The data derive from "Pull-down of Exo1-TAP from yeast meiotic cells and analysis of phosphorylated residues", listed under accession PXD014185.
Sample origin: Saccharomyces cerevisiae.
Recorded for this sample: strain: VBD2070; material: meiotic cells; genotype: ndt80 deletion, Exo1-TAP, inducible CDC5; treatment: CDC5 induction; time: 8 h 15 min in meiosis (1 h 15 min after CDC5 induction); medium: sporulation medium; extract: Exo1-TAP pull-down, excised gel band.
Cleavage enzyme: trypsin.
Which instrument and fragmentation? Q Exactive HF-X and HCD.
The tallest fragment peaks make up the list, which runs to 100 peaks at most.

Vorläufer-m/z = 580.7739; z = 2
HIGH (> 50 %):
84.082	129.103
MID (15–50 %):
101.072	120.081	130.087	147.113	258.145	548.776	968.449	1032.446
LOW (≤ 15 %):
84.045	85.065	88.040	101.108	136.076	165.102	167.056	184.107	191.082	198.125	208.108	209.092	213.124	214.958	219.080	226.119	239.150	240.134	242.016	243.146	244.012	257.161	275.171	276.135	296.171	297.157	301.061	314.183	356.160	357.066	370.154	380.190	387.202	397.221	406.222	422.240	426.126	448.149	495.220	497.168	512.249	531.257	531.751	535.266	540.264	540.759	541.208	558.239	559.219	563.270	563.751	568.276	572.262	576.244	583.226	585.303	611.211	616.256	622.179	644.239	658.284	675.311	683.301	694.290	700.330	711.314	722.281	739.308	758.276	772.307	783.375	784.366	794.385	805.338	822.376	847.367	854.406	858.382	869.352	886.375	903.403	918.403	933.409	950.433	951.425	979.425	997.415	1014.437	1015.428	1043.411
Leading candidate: KNAM(+15.99)DYFQK [confident, 99%]
PTMs: oxidation on M4; Monoisotopic mass: 1159.5332 Da; Matched intensity: 79%; Backbone bonds with an ion: 8 of 8; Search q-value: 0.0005; From protein: Exodeoxyribonuclease 1 (EXO1, P39875); Taxon: Saccharomyces cerevisiae; Order not fixed by the main ion series: none
Marked peaks: 129.103 y1-18; 84.082 Imm-K-17; 147.113 y1; 548.776 precursor-64^2; 120.081 Imm-F; 258.145 y2-17; 130.087 y1-17; 968.449 y8-64; 101.072 Imm-Q; 1032.446 y8; 275.171 y2; 585.303 y4; 739.308 b6; 572.262 precursor-17^2; 257.161 y2-18; 918.403 y7; 576.244 b5; 886.375 b7; 854.406 y7-64; 101.108 a1; 422.240 y3; 84.045 Imm-Q-17; 226.119 b2-17; 136.076 Imm-Y; 822.376 b7-64; 243.146 b2; 700.330 y5; 675.311 b6-64; 1014.437 b8; 1015.428 y8-17; 847.367 y6; 722.281 b6-17; 512.249 b5-64; 559.219 b5-17; 448.149 int NAM(+15.99)D; 397.221 b4-64; 869.352 b7-17; 950.433 b8-64; 297.157 b3-17; 568.276 y4-17; 314.183 b3; 296.171 b3-18; 683.301 y5-17; 497.168 int AM(+15.99)DY; 858.382 a7; 997.415 b8-17; 370.154 b6^2; 558.239 b5-18; 711.314 a6; 88.040 Imm-D